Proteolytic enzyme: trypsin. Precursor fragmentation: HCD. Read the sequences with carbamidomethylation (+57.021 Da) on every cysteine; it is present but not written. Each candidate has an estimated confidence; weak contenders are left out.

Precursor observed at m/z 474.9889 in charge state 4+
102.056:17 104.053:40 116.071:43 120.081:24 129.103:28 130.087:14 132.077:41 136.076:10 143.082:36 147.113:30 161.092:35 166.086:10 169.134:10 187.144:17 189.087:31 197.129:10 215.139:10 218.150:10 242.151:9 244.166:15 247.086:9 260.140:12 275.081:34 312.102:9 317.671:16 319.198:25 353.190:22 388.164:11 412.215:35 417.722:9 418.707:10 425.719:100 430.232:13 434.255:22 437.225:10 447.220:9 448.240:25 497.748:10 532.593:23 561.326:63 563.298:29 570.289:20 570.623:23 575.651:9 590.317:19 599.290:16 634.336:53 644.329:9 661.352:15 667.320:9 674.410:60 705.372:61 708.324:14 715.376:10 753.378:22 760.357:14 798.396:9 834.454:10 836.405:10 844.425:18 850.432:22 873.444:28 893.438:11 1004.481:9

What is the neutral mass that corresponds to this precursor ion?
Evaluating 4 × (m/z − 1.00728) gives 1895.926 Da.

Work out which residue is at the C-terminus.
K = lysine.

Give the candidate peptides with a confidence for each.
STIQRSTETGMAAEMRK
Confidence: 90%

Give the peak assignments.
705.37 y6 | 634.34 y5 | 104.05 immonium M | 161.09 a2 | 412.22 b4-H2O | 189.09 b2 | 147.11 y1 | 563.30 y4 | 129.10 y1-H2O | 532.59 y14+++ | 570.62 y15+++ iso1 | 434.26 y3 | 353.19 y6++ | 570.29 y15+++ | 102.06 immonium E | 317.67 y5++ | 130.09 y1-NH3 | 430.23 b4 | 893.44 y8 | 418.71 y7++ | 836.41 y7 | 497.75 y9++ | 447.22 y8++ | 798.40 y14++
Looks chimeric with: NCLLETAK [z=2] - 218.15 y2 | 275.08 b2 | 319.20 y3 | 388.16 b3 | 448.24 y4 | 561.33 y5 | 674.41 y6